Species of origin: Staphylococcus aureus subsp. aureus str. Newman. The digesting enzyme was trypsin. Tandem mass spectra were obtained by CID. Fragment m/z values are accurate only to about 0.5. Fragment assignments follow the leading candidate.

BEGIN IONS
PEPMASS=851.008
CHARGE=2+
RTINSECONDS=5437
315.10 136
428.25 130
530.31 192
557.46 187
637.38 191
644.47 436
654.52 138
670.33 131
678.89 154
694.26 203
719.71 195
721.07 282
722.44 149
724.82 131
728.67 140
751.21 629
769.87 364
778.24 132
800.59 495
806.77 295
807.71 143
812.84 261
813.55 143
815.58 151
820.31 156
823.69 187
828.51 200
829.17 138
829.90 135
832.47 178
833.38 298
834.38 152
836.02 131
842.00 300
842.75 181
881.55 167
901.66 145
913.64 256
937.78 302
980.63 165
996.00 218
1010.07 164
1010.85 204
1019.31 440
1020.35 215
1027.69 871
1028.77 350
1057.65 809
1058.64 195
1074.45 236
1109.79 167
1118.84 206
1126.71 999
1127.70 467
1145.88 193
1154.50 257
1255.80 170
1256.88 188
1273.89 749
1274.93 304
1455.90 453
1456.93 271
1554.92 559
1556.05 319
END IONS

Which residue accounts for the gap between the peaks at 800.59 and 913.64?
The gap is 113.05, which matches leucine or isoleucine (L/I), residue mass 113.08.

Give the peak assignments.
ion	m/z
y6	644.47
y7	800.59
y8	913.64
y9	1027.69
y10	1126.71
y11	1273.89
y11++	637.38
y12++	694.26
y13++	751.21
b3	315.10
b4	428.25
b8	901.66
b9	1057.65
b11	1255.80
b13	1455.90
b13++	728.67
b14	1554.92
b14++	778.24
y5-NH3	530.31
b5-H2O	557.46
precursor-H2O++	842.00
y9 iso1	1028.77
b9 iso1	1058.64
y10 iso1	1127.70
y11 iso1	1274.93
b13 iso1	1456.93
b14 iso1	1556.05

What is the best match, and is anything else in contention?
SLNLFVNIRPTTVVK
Confidence: 99%
Other candidates: -

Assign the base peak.
The annotation at m/z 1126.71 is y10, which stands for the last 10 residues (VNIRPTTVVK), charge 1+.

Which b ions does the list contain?
b3, b4, b8, b9, b11, b13 and b14.